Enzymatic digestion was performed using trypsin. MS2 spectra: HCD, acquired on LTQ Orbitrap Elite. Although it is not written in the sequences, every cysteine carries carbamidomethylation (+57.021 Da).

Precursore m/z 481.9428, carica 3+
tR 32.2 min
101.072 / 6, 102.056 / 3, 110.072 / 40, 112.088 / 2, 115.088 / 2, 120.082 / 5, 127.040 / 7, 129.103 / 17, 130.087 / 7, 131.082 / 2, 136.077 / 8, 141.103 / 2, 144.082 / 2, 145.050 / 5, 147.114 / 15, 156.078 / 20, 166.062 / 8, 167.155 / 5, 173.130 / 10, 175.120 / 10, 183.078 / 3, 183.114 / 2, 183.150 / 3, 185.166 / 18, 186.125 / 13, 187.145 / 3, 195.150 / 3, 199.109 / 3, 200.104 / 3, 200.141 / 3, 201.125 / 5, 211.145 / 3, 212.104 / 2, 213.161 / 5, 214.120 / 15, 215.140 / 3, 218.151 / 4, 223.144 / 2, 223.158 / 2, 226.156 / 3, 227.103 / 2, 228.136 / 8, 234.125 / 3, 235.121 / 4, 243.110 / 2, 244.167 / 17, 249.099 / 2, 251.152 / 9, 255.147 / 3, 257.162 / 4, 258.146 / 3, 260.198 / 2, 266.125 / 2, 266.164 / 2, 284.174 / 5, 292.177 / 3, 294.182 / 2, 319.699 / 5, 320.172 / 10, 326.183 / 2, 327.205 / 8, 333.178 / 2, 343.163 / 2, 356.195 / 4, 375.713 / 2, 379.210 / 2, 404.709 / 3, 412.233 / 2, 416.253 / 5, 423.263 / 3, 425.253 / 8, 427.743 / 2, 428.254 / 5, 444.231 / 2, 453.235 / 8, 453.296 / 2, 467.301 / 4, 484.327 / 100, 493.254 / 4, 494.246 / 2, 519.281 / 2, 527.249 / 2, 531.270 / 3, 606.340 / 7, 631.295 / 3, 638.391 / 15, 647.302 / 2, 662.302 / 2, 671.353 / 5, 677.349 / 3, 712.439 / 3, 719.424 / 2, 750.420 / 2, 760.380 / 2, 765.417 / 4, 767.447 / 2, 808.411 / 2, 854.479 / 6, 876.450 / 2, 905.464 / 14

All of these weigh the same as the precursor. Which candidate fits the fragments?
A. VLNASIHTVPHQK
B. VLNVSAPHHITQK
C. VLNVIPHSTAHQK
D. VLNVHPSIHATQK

Chosen: C (VLNVIPHSTAHQK). The number of matched b and y ions is 5 for A, 3 for B, 9 for C and 3 for D.

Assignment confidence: firm, 99%
Ions assigned: 101.072 (imm Q); 110.072 (imm H); 129.103 (y1-H2O); 130.087 (y1-NH3); 147.114 (y1); 185.166 (a2); 195.150 (b2-H2O); 213.161 (b2); 257.162 (y2-H2O); 258.146 (y2-NH3); 327.205 (b3); 404.709 (y7++); 412.233 (y3); 444.231 (y8-H2O++); 453.235 (y8++); 631.295 (int. PHSTAH); 671.353 (y6); 808.411 (y7); 905.464 (y8)